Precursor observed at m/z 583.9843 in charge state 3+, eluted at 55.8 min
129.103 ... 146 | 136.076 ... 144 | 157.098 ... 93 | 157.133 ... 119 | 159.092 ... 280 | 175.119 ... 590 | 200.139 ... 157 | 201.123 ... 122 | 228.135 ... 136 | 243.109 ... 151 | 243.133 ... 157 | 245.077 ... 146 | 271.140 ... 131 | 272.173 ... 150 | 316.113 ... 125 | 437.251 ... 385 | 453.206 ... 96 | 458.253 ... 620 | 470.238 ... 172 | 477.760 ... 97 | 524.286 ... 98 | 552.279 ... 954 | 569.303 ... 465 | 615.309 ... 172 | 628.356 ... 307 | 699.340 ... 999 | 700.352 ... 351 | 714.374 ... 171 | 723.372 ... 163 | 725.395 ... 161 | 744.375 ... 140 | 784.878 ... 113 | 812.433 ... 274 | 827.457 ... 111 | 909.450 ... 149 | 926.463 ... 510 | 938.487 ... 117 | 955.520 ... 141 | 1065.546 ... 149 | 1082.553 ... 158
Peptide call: VGANQVVGVNLFDVYR - 99%
Monoisotopic mass: 1748.9210 Da
Error: +5.8 ppm
Share of listed intensity explained: 62%
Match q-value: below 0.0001
Neutral mass: 1748.931 Da
Order not fixed by the main ion series: V1-G2, N4-Q5, V14-Y15
Fragment matches: [(699.34, "y5"), (552.28, "y4"), (175.12, "y1"), (926.46, "y7"), (569.30, "b6"), (437.25, "y3"), (812.43, "y6"), (470.24, "b5"), (725.40, "b8"), (1082.55, "y9"), (200.14, "a3"), (243.11, "internal NQ"), (1065.55, "y9-NH3"), (909.45, "y7-NH3"), (129.10, "a2"), (136.08, "imm(Y)"), (228.14, "b3"), (271.14, "internal GVN"), (453.21, "b5-NH3"), (157.10, "b2")]

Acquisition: Digestion of the proteins employed trypsin. The mass spectrometer used was Q Exactive HF, with HCD as the fragmentation method.